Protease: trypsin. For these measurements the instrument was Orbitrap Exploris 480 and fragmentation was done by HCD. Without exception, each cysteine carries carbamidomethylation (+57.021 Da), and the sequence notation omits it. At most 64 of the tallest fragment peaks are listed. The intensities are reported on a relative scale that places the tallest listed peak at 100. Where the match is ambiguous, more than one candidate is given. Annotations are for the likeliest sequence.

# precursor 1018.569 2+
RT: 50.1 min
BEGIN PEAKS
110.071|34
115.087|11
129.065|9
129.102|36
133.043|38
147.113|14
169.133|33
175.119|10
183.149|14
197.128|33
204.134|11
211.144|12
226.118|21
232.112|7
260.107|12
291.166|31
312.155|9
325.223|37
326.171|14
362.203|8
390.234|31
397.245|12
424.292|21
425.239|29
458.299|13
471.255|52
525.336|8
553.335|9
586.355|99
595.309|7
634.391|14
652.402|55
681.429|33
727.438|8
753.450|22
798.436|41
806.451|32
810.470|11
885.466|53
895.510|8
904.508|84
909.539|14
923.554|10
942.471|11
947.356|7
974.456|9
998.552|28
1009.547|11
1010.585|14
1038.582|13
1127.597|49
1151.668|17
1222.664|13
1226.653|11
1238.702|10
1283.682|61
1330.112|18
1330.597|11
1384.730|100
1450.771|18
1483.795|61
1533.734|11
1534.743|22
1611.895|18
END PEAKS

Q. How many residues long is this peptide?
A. It contains 20 residues.

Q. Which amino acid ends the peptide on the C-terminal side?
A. K, that is, lysine.

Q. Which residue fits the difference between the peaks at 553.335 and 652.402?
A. That is a gap of 99.067, so it matches valine (V) (residue mass 99.068).

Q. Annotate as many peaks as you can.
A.
m/z 147.113: y(1) +K
m/z 204.134: y(2) +G
m/z 291.166: y(3) +S
m/z 390.234: y(4) +V
m/z 586.355: y(6) +PV
m/z 798.436: y(8) +PD
m/z 885.466: y(9) +S
m/z 998.552: y(10) +I
m/z 1127.597: y(11) +E
m/z 1226.653: y(12) +V
m/z 1283.682: y(13) +G
m/z 1384.730: y(14) +T
m/z 1483.795: y(15) +V
m/z 1611.895: y(16) +K
m/z 806.451: y(16)++
m/z 904.508: y(18)++ +PV
m/z 326.171: b(3) +LDP
m/z 425.239: b(4) +V
m/z 553.335: b(5) +K
m/z 652.402: b(6) +V
m/z 753.450: b(7) +T
m/z 810.470: b(8) +G
m/z 909.539: b(9) +V
m/z 1038.582: b(10) +E
m/z 1151.668: b(11) +I
m/z 1238.702: b(12) +S
m/z 1450.771: b(14) +PD
m/z 129.102: y(1)-H2O
m/z 895.510: y(18)-H2O++
m/z 634.391: b(6)-H2O
m/z 397.245: a(4)
m/z 525.336: a(5)
m/z 1010.585: a(10)
m/z 169.133: internal-PV-CO
m/z 197.128: internal-PV
m/z 312.155: internal-DPV
m/z 325.223: internal-PVK
m/z 424.292: internal-PVKV
m/z 595.309: internal-PDPVVS

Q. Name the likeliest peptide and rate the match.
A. LDPVKVTGVEISPDPVVSGK
Confidence: almost certain, 99%
Competing matches: n/a